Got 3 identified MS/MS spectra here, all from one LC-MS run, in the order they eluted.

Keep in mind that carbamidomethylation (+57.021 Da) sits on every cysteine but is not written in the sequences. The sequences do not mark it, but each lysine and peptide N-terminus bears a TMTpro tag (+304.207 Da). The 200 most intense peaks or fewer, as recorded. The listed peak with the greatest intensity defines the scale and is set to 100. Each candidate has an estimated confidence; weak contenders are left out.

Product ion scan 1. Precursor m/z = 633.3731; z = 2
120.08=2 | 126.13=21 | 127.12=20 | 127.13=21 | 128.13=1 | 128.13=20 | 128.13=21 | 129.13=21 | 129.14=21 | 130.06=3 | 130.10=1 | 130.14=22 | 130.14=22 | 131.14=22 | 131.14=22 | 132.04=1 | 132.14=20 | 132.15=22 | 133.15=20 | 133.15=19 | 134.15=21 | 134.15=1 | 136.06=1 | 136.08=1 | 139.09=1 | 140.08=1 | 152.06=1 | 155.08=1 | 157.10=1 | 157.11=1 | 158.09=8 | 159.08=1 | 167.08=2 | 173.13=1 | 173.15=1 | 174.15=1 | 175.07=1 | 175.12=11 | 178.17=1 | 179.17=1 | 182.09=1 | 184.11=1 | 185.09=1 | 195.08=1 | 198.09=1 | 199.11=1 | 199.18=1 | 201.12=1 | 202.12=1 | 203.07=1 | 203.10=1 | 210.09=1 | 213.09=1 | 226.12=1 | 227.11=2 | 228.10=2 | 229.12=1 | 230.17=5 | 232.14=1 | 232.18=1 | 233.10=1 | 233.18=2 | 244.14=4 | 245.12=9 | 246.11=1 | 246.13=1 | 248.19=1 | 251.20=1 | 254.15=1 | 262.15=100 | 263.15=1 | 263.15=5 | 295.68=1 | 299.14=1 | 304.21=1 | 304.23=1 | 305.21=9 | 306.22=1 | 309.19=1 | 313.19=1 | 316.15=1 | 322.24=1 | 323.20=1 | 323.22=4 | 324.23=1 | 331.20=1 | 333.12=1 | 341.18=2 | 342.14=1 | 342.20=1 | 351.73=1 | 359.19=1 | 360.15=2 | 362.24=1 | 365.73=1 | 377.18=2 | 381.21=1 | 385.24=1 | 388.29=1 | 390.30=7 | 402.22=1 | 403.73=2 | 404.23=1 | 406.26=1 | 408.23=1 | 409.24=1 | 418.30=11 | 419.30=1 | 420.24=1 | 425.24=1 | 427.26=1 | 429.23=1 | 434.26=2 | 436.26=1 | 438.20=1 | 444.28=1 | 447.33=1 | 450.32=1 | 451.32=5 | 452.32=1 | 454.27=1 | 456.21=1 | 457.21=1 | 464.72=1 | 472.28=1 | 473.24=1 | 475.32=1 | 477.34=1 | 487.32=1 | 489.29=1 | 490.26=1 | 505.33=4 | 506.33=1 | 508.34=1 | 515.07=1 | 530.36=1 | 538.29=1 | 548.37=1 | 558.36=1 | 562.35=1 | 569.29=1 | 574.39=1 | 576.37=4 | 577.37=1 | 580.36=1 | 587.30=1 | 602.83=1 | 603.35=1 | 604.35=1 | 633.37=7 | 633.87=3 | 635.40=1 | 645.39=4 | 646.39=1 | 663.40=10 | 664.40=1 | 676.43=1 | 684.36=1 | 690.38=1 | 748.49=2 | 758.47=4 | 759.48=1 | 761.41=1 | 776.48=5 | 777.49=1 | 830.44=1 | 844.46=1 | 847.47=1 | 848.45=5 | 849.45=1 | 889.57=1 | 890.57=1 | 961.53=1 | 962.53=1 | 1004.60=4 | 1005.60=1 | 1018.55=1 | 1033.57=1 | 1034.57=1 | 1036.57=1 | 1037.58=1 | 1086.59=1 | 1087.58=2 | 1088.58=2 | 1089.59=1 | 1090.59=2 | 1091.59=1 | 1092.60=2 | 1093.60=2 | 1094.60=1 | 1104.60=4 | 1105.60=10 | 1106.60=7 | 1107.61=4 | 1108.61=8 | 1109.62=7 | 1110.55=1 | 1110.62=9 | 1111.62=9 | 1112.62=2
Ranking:
  ISASLLDSR | almost certain
Ions assigned: 175.12 -> y1; 262.15 -> y2; 377.18 -> y3; 490.26 -> y4; 603.35 -> y5; 690.38 -> y6; 761.41 -> y7; 381.21 -> y7++; 848.45 -> y8; 418.30 -> b1; 505.33 -> b2; 576.37 -> b3; 663.40 -> b4; 776.48 -> b5; 889.57 -> b6; 1004.60 -> b7; 157.11 -> y1-H2O; 158.09 -> y1-NH3; 244.14 -> y2-H2O; 245.12 -> y2-NH3; 360.15 -> y3-NH3; 473.24 -> y4-NH3; 830.44 -> y8-H2O; 487.32 -> b2-H2O; 558.36 -> b3-H2O; 645.39 -> b4-H2O; 758.47 -> b5-H2O; 390.30 -> a1; 477.34 -> a2; 548.37 -> a3; 635.40 -> a4; 748.49 -> a5; 633.37 -> parent++; 159.08 -> int SA; 173.13 -> int SL-CO; 175.07 -> int DS-CO; 201.12 -> int SL; 203.07 -> int DS; 228.10 -> int SAS-H2O; 229.12 -> int LD; 246.11 -> int SAS; 316.15 -> int LDS; 342.20 -> int LLD; 359.19 -> int SASL; 385.24 -> int ASLL; 429.23 -> int SLLD; 305.21 -> cleaved tag; 126.13 -> tag reporter; 127.12 -> tag reporter; 127.13 -> tag reporter; 128.13 -> tag reporter; 128.13 -> tag reporter; 128.13 -> tag reporter; 129.13 -> tag reporter; 129.14 -> tag reporter; 130.14 -> tag reporter; 130.14 -> tag reporter; 131.14 -> tag reporter; 131.14 -> tag reporter; 132.14 -> tag reporter; 132.15 -> tag reporter; 133.15 -> tag reporter; 133.15 -> tag reporter; 134.15 -> tag reporter; 134.15 -> tag reporter; 246.13 -> y2-NH3 isotope; 263.15 -> y2 isotope; 306.22 -> cleaved tag isotope; 419.30 -> b1 isotope; 506.33 -> b2 isotope; 577.37 -> b3 isotope; 604.35 -> y5 isotope; 633.87 -> parent++ isotope; 646.39 -> b4-H2O isotope; 664.40 -> b4 isotope; 759.48 -> b5-H2O isotope; 777.49 -> b5 isotope; 849.45 -> y8 isotope; 890.57 -> b6 isotope; 1005.60 -> b7 isotope

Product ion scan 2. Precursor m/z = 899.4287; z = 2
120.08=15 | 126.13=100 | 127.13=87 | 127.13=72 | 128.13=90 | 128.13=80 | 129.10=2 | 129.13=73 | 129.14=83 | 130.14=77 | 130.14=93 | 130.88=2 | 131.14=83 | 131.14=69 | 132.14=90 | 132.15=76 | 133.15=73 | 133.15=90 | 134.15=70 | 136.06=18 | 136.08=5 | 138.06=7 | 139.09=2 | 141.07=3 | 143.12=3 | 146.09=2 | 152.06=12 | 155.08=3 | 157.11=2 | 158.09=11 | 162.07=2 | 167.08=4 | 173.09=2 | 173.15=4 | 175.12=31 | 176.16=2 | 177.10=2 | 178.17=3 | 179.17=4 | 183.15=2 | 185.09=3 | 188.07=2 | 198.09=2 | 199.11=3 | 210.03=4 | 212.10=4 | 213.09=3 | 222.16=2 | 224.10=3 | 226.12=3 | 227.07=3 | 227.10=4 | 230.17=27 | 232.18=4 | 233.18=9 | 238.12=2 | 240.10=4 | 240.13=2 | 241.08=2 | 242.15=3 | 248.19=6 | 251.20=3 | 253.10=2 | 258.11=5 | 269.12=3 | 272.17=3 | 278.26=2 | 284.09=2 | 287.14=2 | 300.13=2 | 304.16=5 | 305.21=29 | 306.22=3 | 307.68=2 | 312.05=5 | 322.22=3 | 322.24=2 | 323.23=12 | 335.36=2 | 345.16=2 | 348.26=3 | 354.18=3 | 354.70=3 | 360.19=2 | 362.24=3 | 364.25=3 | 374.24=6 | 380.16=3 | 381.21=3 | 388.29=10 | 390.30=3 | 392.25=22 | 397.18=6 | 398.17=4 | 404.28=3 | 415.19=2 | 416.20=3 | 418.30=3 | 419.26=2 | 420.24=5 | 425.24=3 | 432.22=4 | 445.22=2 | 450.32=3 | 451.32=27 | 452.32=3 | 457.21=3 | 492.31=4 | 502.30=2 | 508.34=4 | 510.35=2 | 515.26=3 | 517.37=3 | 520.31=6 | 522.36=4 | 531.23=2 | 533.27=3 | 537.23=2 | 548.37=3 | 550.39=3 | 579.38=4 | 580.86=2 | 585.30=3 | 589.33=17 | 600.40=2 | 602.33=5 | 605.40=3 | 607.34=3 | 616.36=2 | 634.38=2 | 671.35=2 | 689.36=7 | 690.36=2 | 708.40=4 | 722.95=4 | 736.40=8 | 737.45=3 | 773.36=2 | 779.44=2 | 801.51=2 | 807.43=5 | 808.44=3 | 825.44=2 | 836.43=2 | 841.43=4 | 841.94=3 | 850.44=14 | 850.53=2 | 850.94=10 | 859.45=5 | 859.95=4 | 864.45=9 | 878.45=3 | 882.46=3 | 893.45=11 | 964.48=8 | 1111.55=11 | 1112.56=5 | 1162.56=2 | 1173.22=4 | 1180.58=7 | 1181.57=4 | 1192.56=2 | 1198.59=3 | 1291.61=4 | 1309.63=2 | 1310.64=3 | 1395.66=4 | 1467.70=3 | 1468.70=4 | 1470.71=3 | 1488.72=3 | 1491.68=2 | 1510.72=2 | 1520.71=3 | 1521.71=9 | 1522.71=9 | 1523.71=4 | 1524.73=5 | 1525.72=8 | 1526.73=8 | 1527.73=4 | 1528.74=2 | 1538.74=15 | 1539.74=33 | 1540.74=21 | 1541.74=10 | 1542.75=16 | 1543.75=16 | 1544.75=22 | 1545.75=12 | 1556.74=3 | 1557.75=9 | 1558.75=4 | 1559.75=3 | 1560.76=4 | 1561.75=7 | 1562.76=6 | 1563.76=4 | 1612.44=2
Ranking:
  SQS[Phospho]FAGFSGLQER | almost certain
Ions assigned: 175.12 -> y1; 304.16 -> y2; 432.22 -> y3; 602.33 -> y5; 689.36 -> y6; 836.43 -> y7; 893.45 -> y8; 964.48 -> y9; 1111.55 -> y10; 392.25 -> b1; 520.31 -> b2; 157.11 -> y1-H2O; 158.09 -> y1-NH3; 287.14 -> y2-NH3; 415.19 -> y3-NH3; 585.30 -> y5-NH3; 671.35 -> y6-H2O; 1180.58 -> y11-H3PO4; 502.30 -> b2-H2O; 589.33 -> b3-H3PO4; 736.40 -> b4-H3PO4; 807.43 -> b5-H3PO4; 864.45 -> b6-H3PO4; 364.25 -> a1; 492.31 -> a2; 850.44 -> parent-H3PO4++; 120.08 -> immonium F; 305.21 -> cleaved tag; 126.13 -> tag reporter; 127.13 -> tag reporter; 127.13 -> tag reporter; 128.13 -> tag reporter; 128.13 -> tag reporter; 129.13 -> tag reporter; 129.14 -> tag reporter; 130.14 -> tag reporter; 130.14 -> tag reporter; 131.14 -> tag reporter; 131.14 -> tag reporter; 132.14 -> tag reporter; 132.15 -> tag reporter; 133.15 -> tag reporter; 133.15 -> tag reporter; 134.15 -> tag reporter; 306.22 -> cleaved tag isotope; 690.36 -> y6 isotope; 808.44 -> b5-H3PO4 isotope; 850.94 -> parent-H3PO4++ isotope; 1112.56 -> y10 isotope; 1181.57 -> y11-H3PO4 isotope

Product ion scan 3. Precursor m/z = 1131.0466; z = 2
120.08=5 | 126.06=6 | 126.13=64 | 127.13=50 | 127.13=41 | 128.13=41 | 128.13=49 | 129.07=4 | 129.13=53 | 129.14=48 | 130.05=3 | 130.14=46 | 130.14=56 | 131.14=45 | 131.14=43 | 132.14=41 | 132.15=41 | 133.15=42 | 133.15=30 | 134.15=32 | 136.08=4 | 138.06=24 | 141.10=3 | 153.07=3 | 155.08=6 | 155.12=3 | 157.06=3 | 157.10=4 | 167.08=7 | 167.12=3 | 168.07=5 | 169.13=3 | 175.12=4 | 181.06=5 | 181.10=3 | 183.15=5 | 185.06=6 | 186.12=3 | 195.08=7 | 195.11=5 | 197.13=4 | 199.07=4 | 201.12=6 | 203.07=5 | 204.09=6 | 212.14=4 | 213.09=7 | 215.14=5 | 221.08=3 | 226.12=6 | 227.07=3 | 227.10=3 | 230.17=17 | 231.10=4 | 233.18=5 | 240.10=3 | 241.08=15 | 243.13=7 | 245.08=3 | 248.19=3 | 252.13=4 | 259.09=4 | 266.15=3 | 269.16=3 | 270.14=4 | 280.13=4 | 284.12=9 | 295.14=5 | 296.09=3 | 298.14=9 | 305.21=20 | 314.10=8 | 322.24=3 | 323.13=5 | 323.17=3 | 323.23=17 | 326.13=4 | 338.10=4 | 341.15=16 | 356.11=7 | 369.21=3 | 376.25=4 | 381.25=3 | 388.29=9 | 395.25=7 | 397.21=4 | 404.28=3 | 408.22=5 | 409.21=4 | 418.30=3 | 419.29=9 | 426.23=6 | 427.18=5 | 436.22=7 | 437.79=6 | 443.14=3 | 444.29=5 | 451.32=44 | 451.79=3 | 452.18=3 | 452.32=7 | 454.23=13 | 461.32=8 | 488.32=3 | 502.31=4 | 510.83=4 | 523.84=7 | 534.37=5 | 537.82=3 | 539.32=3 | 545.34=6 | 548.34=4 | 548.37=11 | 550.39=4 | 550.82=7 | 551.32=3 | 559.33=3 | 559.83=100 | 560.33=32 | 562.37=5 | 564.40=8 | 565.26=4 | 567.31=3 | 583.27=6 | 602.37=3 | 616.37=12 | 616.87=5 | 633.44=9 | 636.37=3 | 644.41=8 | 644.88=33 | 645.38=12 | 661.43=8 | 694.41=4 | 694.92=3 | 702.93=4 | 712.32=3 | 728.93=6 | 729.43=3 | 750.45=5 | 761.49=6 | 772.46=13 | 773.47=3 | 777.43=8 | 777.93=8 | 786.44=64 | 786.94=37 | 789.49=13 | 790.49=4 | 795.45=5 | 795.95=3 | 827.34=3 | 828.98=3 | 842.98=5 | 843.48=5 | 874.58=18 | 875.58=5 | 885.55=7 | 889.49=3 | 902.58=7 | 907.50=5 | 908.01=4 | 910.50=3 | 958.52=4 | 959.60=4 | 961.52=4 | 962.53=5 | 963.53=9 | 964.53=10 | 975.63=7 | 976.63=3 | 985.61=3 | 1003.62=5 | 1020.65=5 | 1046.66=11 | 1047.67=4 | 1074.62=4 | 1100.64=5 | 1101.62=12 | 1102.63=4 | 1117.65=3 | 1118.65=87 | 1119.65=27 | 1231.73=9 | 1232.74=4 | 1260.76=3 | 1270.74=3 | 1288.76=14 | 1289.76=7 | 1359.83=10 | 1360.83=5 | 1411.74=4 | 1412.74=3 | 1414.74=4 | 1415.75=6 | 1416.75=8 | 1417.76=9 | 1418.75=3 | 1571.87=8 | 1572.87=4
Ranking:
  RTVQLTDLGVS[Phospho]DLEEDS | almost certain
Ions assigned: 221.08 -> y2; 461.32 -> b1; 562.37 -> b2; 661.43 -> b3; 789.49 -> b4; 902.58 -> b5; 1003.62 -> b6; 1118.65 -> b7; 1231.73 -> b8; 616.37 -> b8++; 1288.76 -> b9; 644.88 -> b9++; 694.41 -> b10++; 203.07 -> y2-H2O; 545.34 -> b2-NH3; 644.41 -> b3-NH3; 772.46 -> b4-NH3; 885.55 -> b5-NH3; 985.61 -> b6-H2O; 1100.64 -> b7-H2O; 1101.62 -> b7-NH3; 1270.74 -> b9-H2O; 636.37 -> b9-NH3++; 728.93 -> b11-H3PO4++; 1571.87 -> b12-H3PO4; 786.44 -> b12-H3PO4++; 842.98 -> b13-H3PO4++; 907.50 -> b14-H3PO4++; 534.37 -> a2; 633.44 -> a3; 761.49 -> a4; 874.58 -> a5; 975.63 -> a6; 1260.76 -> a9; 305.21 -> cleaved tag; 126.13 -> tag reporter; 127.13 -> tag reporter; 127.13 -> tag reporter; 128.13 -> tag reporter; 128.13 -> tag reporter; 129.13 -> tag reporter; 129.14 -> tag reporter; 130.14 -> tag reporter; 130.14 -> tag reporter; 131.14 -> tag reporter; 131.14 -> tag reporter; 132.14 -> tag reporter; 132.15 -> tag reporter; 133.15 -> tag reporter; 133.15 -> tag reporter; 134.15 -> tag reporter; 616.87 -> b8++ isotope; 645.38 -> b9++ isotope; 694.92 -> b10++ isotope; 729.43 -> b11-H3PO4++ isotope; 773.47 -> b4-NH3 isotope; 786.94 -> b12-H3PO4++ isotope; 790.49 -> b4 isotope; 843.48 -> b13-H3PO4++ isotope; 875.58 -> a5 isotope; 908.01 -> b14-H3PO4++ isotope; 976.63 -> a6 isotope; 1102.63 -> b7-NH3 isotope; 1119.65 -> b7 isotope; 1232.74 -> b8 isotope; 1289.76 -> b9 isotope; 1572.87 -> b12-H3PO4 isotope

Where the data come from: Species sampled: Mus musculus. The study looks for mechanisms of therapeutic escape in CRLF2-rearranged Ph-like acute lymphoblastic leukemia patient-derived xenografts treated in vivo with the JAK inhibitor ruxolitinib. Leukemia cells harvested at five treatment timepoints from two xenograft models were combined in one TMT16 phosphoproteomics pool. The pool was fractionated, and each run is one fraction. Experimental condition: run type: fraction series; material: leukemia cells from xenograft; health: CRLF2-rearranged Ph-like B-cell acute lymphoblastic leukemia; treatment: ruxolitinib in vivo; extract: TiO2 phosphopeptide enrichment; mixed channels: ruxolitinib 0, 3, 7, 28, 56 days in two xenograft models; fraction: 17. Digestion of the proteins employed trypsin. Fragmentation by HCD; spectra measured on Q Exactive HF.